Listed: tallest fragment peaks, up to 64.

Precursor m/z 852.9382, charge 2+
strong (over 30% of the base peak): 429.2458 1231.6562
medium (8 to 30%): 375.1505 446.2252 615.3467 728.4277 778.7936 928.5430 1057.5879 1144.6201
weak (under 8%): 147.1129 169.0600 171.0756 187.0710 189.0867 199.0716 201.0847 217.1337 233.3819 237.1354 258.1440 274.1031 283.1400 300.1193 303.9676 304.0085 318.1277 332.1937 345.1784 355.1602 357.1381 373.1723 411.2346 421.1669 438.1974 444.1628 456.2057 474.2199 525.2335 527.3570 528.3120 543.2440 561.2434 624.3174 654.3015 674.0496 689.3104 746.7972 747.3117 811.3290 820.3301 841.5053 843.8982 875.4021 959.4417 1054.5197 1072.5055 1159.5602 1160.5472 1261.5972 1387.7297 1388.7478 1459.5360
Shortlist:
* TSEGVSSESLLSVPGQK (confidence 99%)
Modifications: none; Chemical formula: C71H121N19O29; Backbone bonds with an ion: 14 of 16; Protein: Dmx like 2 (DMXL2, F1MWB8); Residues: 924-940; Taxon: Bos taurus; Stretches of unproven order: T1-S2, G15-Q16
Peak annotations: 147.11 y1 | 332.19 y3 | 429.25 y4 | 528.31 y5 | 615.35 y6 | 728.43 y7 | 841.51 y8 | 928.54 y9 | 1057.59 y10 | 1144.62 y11 | 1231.66 y12 | 1387.73 y14 | 189.09 b2 | 318.13 b3 | 375.15 b4 | 474.22 b5 | 561.24 b6 | 258.14 y2-NH3 | 411.23 y4-H2O | 171.08 b2-H2O | 300.12 b3-H2O | 357.14 b4-H2O | 456.21 b5-H2O | 543.24 b6-H2O | 959.44 b10-H2O | 1072.51 b11-H2O | 1159.56 b12-H2O | 446.23 a5 | 169.06 int. EG-H2O | 187.07 int. EG | 274.10 int. SEG | 283.14 int. PGQ | 373.17 int. SEGV

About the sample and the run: The sample under study is from Bos taurus. The protease used was trypsin. Acquired on Q Exactive HF with HCD.